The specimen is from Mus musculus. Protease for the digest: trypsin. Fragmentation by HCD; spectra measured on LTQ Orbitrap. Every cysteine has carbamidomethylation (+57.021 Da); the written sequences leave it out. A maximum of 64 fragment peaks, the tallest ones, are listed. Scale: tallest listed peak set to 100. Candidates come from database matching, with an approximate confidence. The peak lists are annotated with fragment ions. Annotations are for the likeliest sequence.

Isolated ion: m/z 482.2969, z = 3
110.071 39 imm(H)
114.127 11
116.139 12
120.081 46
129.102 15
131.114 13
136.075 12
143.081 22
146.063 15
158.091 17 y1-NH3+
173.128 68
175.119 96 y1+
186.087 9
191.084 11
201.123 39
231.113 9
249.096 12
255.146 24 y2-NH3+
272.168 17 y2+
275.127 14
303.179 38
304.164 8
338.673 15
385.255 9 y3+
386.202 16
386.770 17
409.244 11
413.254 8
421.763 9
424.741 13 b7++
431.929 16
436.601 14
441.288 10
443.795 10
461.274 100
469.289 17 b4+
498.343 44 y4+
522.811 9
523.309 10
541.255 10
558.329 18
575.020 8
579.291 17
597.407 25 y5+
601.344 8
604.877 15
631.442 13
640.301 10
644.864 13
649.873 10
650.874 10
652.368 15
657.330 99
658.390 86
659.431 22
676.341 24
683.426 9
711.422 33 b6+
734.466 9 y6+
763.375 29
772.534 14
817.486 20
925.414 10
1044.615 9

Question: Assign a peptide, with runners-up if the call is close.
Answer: (me2)-RVNAIEHVIIPR
Probability correct: 90%
Other candidates: none

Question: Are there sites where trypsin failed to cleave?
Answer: It contains 1, located after R1.

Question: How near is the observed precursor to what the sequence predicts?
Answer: Calculated m/z: 482.2964; error: +1.0 ppm.

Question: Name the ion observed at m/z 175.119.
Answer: The peak at m/z 175.119 belongs to y1+, i.e. the last residue (R), charge 1+.

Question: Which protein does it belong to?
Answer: V-type proton ATPase subunit D (Atp6v1d, P57746), residues 168 to 179.